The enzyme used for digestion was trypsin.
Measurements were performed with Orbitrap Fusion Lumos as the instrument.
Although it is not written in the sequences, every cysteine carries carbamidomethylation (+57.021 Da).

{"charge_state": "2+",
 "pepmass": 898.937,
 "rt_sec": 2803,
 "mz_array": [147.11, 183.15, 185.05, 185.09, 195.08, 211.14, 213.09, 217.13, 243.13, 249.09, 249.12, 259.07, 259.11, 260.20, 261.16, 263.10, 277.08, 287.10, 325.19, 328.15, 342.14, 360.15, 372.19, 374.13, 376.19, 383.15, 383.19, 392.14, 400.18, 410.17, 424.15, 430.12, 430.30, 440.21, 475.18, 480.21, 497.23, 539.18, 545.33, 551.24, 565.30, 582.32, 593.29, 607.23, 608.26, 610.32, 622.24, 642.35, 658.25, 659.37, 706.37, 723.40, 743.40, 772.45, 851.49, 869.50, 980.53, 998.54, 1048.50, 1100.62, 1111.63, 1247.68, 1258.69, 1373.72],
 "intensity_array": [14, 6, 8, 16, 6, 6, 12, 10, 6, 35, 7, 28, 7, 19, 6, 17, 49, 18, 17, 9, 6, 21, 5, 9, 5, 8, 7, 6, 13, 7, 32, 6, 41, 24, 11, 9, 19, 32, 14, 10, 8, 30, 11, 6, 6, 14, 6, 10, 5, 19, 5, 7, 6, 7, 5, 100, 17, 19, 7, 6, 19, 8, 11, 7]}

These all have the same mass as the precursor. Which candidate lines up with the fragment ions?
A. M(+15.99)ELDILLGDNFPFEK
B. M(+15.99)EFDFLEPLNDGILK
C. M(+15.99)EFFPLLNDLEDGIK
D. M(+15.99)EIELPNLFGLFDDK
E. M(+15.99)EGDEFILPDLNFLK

Answer: B
Count the b and y ions that match: 2 for A, 14 for B, 5 for C, 2 for D and 3 for E.

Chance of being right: 99%
Peak labels:
y8	869.50
b2	277.08
y4	430.30
a2	249.09
b4	539.18
b3	424.15
b2-H2O	259.07
int(PLND)	440.21
b3-CH4SO	360.15
y2	260.20
y10	1111.63
int(PLNDG)	497.23
y6	659.37
y9	998.54
int(NDG)	287.10
int(PLN)	325.19
y9-H2O	980.53
int(FD)	263.10
int(PLNDGI)	610.32
y5	545.33
y1	147.11
int(LNDG)	400.18
b2-CH4SO	213.09
b4-CH4SO	475.18
y11	1258.69
y6-NH3	642.35
int(EFD-H2O)	374.13
y12	1373.72
int(FDF)	410.17
y7	772.45
b5-CH4SO	622.24
int(PL)	211.14
int(PL-CO)	183.15
int(EFD)	392.14
int(FL)	261.16
int(LE)	243.13
y8-H2O	851.49
int(DFL)	376.19